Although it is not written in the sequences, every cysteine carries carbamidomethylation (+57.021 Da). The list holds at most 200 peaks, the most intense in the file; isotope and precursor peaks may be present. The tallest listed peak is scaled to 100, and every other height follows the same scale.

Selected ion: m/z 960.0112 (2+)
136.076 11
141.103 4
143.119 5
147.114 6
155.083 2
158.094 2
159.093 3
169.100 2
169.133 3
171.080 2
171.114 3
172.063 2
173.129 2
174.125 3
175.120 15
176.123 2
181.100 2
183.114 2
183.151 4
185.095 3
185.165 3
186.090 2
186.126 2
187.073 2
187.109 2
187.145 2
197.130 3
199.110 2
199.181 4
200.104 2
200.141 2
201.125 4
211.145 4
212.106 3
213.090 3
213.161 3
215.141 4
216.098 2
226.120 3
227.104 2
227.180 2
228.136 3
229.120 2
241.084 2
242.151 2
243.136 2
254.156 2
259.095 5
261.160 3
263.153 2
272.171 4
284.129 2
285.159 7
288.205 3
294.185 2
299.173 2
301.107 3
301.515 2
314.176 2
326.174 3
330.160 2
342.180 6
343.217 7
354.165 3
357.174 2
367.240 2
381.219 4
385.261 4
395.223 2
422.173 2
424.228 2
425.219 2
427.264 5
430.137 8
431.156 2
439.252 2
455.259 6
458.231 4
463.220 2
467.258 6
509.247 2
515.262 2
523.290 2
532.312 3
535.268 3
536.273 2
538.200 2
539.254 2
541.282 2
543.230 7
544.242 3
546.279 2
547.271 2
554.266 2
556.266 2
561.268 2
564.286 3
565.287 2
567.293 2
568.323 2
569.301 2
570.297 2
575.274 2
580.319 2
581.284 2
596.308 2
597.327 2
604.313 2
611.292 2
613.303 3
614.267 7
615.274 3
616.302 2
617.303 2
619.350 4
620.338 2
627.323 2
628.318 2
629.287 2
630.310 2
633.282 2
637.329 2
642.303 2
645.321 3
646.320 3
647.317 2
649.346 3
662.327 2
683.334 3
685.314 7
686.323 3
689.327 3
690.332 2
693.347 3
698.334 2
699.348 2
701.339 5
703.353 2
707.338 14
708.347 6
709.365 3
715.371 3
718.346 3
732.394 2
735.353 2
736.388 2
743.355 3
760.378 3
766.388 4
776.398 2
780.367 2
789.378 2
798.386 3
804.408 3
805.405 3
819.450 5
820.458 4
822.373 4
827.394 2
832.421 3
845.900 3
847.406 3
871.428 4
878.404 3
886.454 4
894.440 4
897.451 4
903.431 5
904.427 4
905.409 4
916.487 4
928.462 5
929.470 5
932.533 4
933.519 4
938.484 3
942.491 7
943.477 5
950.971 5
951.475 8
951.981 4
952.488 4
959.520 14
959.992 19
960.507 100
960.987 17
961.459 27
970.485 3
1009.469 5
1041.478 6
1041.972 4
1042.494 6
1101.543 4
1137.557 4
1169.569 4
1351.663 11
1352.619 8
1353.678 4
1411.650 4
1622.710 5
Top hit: K[+27.9949]QGLLPLTFADPADYNK [probable, 90%]
PTMs: formylation on K1; Molecular formula: C88H135N21O27; Cleavages seen: 10 of 16; Measured neutral mass: 1918.008 Da; Order not shown by the fragments: K1-Q2, P6-A10, P12-A13
Ion assignments:
707.338 y6
1351.663 y12
136.076 Imm-Y
951.475 precursor-NH3++
285.159 b2
147.114 y1
708.347 y6 iso1
455.259 b4
342.180 b3
951.981 precursor-NH3++ iso1
952.488 precursor-NH3++ iso2
822.373 y7
689.327 y6-H2O
261.160 y2
690.332 y6-H2O iso1
424.228 y3
539.254 y4

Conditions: Sample species: Homo sapiens. Sample conditions: material: kidney biopsy, formalin-fixed paraffin-embedded; clinical group: focal segmental glomerulosclerosis (children). Protease: trypsin. MS2 spectra: HCD, acquired on Q Exactive HF.